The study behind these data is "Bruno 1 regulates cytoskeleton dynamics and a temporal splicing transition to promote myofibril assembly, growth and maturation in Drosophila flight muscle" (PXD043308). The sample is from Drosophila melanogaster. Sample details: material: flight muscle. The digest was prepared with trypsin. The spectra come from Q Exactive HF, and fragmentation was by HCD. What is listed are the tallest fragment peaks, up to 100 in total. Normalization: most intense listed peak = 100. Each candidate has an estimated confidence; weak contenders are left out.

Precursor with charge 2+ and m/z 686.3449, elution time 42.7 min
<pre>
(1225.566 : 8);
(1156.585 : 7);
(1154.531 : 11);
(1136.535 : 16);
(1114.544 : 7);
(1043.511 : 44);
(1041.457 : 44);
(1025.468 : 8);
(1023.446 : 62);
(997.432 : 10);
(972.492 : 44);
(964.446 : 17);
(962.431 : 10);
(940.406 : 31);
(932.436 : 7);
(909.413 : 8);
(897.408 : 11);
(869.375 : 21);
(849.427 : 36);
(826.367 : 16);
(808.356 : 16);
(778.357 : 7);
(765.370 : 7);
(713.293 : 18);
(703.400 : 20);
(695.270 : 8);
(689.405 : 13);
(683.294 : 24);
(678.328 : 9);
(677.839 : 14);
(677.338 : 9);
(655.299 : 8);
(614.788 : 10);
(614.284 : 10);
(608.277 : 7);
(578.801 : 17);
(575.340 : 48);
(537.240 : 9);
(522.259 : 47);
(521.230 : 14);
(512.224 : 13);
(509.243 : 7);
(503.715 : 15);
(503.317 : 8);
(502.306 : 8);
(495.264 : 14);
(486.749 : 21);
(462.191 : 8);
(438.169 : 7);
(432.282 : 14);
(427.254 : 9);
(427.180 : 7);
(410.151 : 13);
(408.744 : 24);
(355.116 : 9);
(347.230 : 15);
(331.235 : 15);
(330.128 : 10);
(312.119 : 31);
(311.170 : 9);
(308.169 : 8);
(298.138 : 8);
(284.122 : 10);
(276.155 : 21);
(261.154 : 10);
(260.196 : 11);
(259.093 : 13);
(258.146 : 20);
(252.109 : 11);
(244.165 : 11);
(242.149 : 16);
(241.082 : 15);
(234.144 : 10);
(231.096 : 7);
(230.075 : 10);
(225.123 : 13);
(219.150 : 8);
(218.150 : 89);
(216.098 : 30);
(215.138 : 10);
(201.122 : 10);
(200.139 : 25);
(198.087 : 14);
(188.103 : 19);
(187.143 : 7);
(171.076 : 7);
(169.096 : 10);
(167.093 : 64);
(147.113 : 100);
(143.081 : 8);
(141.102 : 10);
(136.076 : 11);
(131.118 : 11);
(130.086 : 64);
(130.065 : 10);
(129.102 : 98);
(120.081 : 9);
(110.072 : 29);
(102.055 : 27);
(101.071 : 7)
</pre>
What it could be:
#1 NTLH[+57.0215]C[+57.0215]WATIAK - fairly confident, 90%
Modifications: carbamidomethylation on H4 and carbamidomethylation on C5; Precursor mass error: -0.9 ppm; Share of listed intensity explained: 54%; Backbone bonds with an ion: 9 of 10; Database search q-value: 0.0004; Source protein: ADP,ATP carrier protein (sesB, Q26365); Location: 267-277; Species: Drosophila melanogaster; Neutral mass: 1370.675 Da; Order not fixed by the main ion series: N1-T2
Assignments: y_1 (147.113); y_2 (218.150); y_3 (331.235); y_4 (432.282); y_5 (503.317); y_6 (689.405); y_7 (849.427); y_8 (1043.511); y_8^2 (522.259); y_9 (1156.585); y_9^2 (578.801); b_2 (216.098); b_5 (683.294); b_6 (869.375); b_7 (940.406); b_8 (1041.457); b_8^2 (521.230); b_9 (1154.531); b_10 (1225.566); y_1-H2O (129.102); y_1-NH3 (130.086); y_2-H2O (200.139); y_2-NH3 (201.122); b_2-H2O (198.087); b_3-H2O (311.170); b_7-NH3^2 (462.191); b_8-H2O (1023.446); b_8-H2O^2 (512.224); b_9-H2O (1136.535); a_2 (188.103); a_5 (655.299); p-H2O^2 (677.338); p-NH3^2 (677.839); int. TL-CO (187.143); int. TL (215.138); int. LH[+57.0215] (308.169); int. H[+57.0215]C[+57.0215] (355.116); Imm-H (110.072)